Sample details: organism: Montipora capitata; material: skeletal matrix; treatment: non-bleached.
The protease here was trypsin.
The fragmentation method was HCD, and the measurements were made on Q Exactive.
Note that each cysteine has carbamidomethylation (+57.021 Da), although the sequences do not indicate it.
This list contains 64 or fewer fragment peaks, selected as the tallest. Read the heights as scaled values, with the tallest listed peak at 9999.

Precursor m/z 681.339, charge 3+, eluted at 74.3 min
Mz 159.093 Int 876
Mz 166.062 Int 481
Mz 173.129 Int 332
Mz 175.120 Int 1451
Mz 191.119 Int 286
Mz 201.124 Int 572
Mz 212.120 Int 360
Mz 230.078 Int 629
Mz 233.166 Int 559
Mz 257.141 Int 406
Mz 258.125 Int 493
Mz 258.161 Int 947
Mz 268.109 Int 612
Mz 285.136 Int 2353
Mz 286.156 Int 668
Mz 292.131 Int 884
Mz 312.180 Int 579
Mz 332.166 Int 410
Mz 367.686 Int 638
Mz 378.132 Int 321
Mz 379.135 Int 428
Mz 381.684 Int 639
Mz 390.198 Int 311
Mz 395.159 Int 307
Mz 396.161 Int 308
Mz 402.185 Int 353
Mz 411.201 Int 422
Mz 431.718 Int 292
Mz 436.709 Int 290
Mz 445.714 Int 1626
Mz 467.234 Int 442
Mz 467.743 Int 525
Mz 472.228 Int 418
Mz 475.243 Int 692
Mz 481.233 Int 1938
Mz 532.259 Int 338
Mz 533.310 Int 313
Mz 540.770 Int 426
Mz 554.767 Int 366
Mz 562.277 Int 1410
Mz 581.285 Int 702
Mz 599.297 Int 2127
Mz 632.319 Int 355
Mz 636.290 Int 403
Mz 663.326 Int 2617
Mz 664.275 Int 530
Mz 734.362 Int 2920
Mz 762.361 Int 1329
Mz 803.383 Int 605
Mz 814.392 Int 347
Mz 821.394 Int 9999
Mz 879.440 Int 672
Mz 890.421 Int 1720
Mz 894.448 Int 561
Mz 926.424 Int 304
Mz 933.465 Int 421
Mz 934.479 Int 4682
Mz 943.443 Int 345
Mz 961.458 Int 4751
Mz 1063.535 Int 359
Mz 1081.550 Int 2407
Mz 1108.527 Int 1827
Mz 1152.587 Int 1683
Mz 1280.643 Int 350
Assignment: FHGGTVYQAFLSATSYHR
Estimated confidence: 99%
Formula: C94H132N26O26
Intensity explained: 82%
Bonds covered: 13 of 17
Specificity: one end was not made by the enzyme
Peak assignments: internal-TV-CO = 173.13 | y1 = 175.12 | internal-TV = 201.12 | a2 = 257.14 | b2 = 285.14 | internal-YQ = 292.13 | y2 = 312.18 | y5^2+ = 332.17 | y6^2+ = 367.69 | b7^2+ = 381.68 | y7^2+ = 411.20 | b8-H2O^2+ = 436.71 | b8^2+ = 445.71 | y8^2+ = 467.74 | b9-H2O^2+ = 472.23 | y3 = 475.24 | b9^2+ = 481.23 | b10^2+ = 554.77 | y4 = 562.28 | b6-H2O = 581.29 | b6 = 599.30 | y11-NH3^2+ = 632.32 | y5 = 663.33 | y6 = 734.36 | b7 = 762.36 | y7-H2O = 803.38 | y7 = 821.39 | y16^2+ = 879.44 | b8 = 890.42 | a9 = 933.47 | y8 = 934.48 | b9-H2O = 943.44 | b9 = 961.46 | y9-H2O = 1063.54 | y9 = 1081.55 | b10 = 1108.53 | y10 = 1152.59 | y11 = 1280.64